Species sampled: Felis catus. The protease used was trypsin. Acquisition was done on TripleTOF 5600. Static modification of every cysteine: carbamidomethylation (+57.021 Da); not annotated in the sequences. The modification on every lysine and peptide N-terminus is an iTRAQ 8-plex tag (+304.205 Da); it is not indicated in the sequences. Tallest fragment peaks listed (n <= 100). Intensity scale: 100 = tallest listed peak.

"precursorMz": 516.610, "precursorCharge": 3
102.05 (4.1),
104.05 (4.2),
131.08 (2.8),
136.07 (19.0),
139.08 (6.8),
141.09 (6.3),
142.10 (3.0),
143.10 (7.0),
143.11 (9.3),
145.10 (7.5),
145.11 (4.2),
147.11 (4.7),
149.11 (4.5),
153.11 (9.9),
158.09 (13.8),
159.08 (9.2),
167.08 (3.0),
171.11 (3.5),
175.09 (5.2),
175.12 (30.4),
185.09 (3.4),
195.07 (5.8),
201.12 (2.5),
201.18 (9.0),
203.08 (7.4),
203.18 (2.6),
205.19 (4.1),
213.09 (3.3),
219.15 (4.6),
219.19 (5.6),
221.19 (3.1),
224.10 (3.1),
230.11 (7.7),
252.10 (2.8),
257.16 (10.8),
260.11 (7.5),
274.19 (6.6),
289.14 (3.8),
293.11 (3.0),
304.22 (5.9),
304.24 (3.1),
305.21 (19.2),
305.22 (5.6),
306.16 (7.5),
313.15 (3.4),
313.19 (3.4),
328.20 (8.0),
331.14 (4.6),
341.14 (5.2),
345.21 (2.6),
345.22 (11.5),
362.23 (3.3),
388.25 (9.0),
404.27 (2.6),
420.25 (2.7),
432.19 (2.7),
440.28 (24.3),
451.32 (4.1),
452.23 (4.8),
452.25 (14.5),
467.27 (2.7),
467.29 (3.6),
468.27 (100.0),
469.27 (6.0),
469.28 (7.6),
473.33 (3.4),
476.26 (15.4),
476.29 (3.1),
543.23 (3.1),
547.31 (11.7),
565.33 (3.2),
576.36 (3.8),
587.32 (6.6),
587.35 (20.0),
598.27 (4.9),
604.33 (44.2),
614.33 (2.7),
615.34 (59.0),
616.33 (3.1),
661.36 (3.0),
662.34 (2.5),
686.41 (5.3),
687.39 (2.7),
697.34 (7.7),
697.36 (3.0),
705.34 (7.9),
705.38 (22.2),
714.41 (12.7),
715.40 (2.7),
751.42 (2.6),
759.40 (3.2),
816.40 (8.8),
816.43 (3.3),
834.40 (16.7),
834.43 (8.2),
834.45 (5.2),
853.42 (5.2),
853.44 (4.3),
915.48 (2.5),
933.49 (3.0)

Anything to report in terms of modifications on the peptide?
Negative.

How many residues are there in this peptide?
It contains 11 residues.

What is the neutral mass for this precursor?
Computed: 1546.808 Da. Method: (m/z − 1.00728) × 3.

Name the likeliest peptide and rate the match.
1. YFVETGAMAVR | confident, 99%

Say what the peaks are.
102.05 = imm E, 104.05 = imm M, 136.07 = imm Y, 158.09 = y1-NH3, 159.08 = internal TG, 171.11 = internal AV, 175.09 = internal AM-CO, 175.12 = y1, 203.08 = internal AM, 257.16 = y2-NH3, 260.11 = internal GAM, 274.19 = y2, 328.20 = y3-NH3, 345.22 = y3, 440.28 = a1, 468.27 = b1, 476.26 = y4, 547.31 = y5, 587.35 = a2, 604.33 = y6, 615.34 = b2, 686.41 = a3, 705.38 = y7, 714.41 = b3, 816.40 = y8-H2O, 834.40 = y8, 915.48 = y9-H2O, 933.49 = y9